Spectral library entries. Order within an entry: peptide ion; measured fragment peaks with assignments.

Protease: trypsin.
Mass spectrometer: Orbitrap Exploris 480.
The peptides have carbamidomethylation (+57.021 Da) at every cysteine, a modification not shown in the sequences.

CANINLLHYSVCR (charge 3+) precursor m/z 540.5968
120.081 15
123.117 8
129.102 16
133.043 38 a(1)
136.076 18 Y immonium
141.066 11
147.112 8
173.129 8
175.119 21 y(1)
187.053 12
194.081 11
200.139 18 int NI-CO
203.084 15
216.123 58
226.761 43
228.135 18 int NI
232.075 12 b(2)
237.123 7
302.060 9
342.176 8 int NIN
346.118 8 b(3)
407.152 49
490.227 9
515.227 7
521.249 24 y(4)
601.110 12
614.298 10
614.856 8
619.270 8
684.311 54 y(5)
821.371 100 y(6)
837.062 11
934.458 43 y(7)
1047.545 15 y(8)
1127.658 8
1161.574 24 y(9)
1274.663 16 y(10)
1284.657 14
1388.713 18 y(11)
1459.751 8 y(12)
Probability correct: 0.90
Other contenders: CANINILHYSVCR (0.10)

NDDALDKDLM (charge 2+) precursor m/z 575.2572
129.102 63
133.031 31
136.075 20
150.058 100 y(1)
184.071 32
185.055 26
187.142 16
203.084 46
213.049 22 b(2)-NH3
226.117 22
226.740 44
226.771 77
230.076 97 b(2)
244.128 43 int DK
258.144 23
272.175 21
276.154 39
300.166 18
327.092 16 b(3)-H2O
328.075 18 b(3)-NH3
345.102 61 b(3)
359.154 24 int DKD
416.136 30 b(4)
472.238 48 int LDKD
506.265 34 y(4)
543.276 30
585.324 26
621.290 56 y(5)
645.281 16
656.356 21
658.298 34
734.373 37 y(6)
740.466 49
771.378 15
792.346 15
805.407 28 y(7)
869.364 15 b(8)-H2O
870.350 21 b(8)-NH3
887.367 79 b(8)
920.439 26 y(8)
Probability correct: 0.99